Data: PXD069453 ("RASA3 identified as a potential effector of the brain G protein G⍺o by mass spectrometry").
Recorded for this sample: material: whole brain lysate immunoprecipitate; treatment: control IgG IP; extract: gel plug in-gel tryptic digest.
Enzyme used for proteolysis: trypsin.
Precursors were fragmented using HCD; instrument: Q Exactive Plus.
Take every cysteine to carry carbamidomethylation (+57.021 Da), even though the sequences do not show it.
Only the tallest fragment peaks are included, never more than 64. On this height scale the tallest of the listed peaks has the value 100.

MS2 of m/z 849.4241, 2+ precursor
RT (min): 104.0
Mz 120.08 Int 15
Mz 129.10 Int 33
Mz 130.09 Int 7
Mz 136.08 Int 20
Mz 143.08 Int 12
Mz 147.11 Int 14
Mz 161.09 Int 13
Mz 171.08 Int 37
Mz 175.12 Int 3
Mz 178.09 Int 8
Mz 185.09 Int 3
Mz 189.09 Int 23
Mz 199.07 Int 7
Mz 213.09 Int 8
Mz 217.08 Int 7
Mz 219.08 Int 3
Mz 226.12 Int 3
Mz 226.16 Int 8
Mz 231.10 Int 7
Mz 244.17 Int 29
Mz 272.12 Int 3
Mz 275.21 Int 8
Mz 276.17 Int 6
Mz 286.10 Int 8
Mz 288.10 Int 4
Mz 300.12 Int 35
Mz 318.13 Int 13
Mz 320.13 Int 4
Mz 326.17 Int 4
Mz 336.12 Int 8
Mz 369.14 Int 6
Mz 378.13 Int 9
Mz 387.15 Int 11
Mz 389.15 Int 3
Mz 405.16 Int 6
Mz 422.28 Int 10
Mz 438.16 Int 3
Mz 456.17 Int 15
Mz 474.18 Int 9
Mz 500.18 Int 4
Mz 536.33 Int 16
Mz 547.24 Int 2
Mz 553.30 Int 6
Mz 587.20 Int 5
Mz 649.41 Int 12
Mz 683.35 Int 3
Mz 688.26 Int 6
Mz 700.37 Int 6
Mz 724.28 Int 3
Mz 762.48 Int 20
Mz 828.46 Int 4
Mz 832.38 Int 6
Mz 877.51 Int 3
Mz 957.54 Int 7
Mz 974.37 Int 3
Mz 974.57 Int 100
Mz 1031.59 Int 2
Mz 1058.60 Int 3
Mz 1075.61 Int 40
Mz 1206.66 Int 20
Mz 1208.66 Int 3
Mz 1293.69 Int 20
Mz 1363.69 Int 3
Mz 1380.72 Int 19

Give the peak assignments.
{"120.08": "immonium F", "129.10": "y_1-H2O", "130.09": "y_1-NH3", "147.11": "y_1", "161.09": "a_2", "171.08": "b_2-H2O", "185.09": "internal PD-CO", "189.09": "b_2", "199.07": "internal ES-H2O", "213.09": "internal PD", "217.08": "internal ES", "219.08": "internal SM", "231.10": "internal TE", "275.21": "y_2", "276.17": "internal FK", "300.12": "b_3-H2O", "318.13": "b_3", "320.13": "internal SMT", "326.17": "internal PDL", "387.15": "b_4-H2O", "405.16": "b_4", "422.28": "y_3", "474.18": "b_5-H2O", "536.33": "y_4", "553.30": "internal PDLLN", "649.41": "y_5", "700.37": "internal PDLLNF", "724.28": "b_7", "762.48": "y_6", "877.51": "y_7", "957.54": "y_8-NH3", "974.57": "y_8", "1058.60": "y_9-NH3", "1075.61": "y_9", "1206.66": "y_10", "1293.69": "y_11", "1363.69": "y_12-NH3", "1380.72": "y_12"}

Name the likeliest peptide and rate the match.
STESSMTPDLLNFKK (firm, 99%)

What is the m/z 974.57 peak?
m/z 974.57 is identified as y_8, representing the last 8 residues (PDLLNFKK), charge 1+.

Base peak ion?
The m/z 974.57 peak is y_8, meaning the last 8 residues (PDLLNFKK), charge 1+.

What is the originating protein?
Myosin phosphatase Rho-interacting protein (Mprip, P97434), residues 376 to 390; the same sequence is also encoded elsewhere (other genes: 1).

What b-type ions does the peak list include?
b2, b3, b4 and b7.